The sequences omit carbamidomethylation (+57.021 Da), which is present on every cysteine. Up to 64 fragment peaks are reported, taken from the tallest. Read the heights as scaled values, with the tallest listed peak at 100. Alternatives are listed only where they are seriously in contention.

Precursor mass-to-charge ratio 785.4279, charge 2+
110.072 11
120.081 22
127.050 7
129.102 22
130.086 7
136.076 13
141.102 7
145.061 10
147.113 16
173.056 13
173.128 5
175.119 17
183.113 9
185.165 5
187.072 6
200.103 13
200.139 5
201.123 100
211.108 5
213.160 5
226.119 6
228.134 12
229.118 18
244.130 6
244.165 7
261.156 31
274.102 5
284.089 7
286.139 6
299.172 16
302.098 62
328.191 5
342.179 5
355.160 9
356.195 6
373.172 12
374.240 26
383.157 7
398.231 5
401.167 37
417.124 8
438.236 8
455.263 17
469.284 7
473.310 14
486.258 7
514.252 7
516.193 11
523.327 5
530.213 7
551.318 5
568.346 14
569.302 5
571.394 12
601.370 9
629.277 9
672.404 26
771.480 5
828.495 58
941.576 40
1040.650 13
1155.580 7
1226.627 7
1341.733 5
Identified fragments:
m/z 129.102: y1-H2O+
m/z 130.086: y1-NH3+
m/z 145.061: int N[Deamidated]G-CO
m/z 147.113: y1+
m/z 173.056: int N[Deamidated]G
m/z 185.165: int VI-CO
m/z 187.072: int GE
m/z 200.103: int AQ
m/z 200.139: int QV-CO
m/z 201.123: a2+
m/z 211.108: b2-H2O+
m/z 213.160: int VI
m/z 228.134: int QV
m/z 229.118: b2+
m/z 244.130: y2-NH3+
m/z 261.156: y2+
m/z 284.089: int N[Deamidated]GE-H2O
m/z 286.139: int IN[Deamidated]G
m/z 299.172: int VAQ
m/z 302.098: int N[Deamidated]GE
m/z 356.195: int GVAQ
m/z 373.172: a4+
m/z 374.240: y3+
m/z 383.157: b4-H2O+
m/z 401.167: b4+
m/z 455.263: int QVIN
m/z 473.310: y4+
m/z 530.213: b5+
m/z 601.370: y5+
m/z 629.277: b6+
m/z 672.404: y6+
m/z 771.480: y7+
m/z 828.495: y8+
m/z 941.576: y9+
m/z 1040.650: y10+
m/z 1341.733: y13+
Peptide candidates:
1. DIN[Deamidated]GEVIGVAQVINK (confidence 0.98)
Order not shown by the fragments: D1-I2, N3-G4

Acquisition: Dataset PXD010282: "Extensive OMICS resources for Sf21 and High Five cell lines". Species listed for the study: Spodoptera frugiperda and Trichoplusia ni. The sample: strain: Sf21; material: cells; extract: tryptic peptides, high pH reversed-phase prefractionated; method: MaxQuant Andromeda peak list, HCD FTMS. Digestion of the proteins employed trypsin. The software merged each recognised isotope cluster into one peak at charge 1.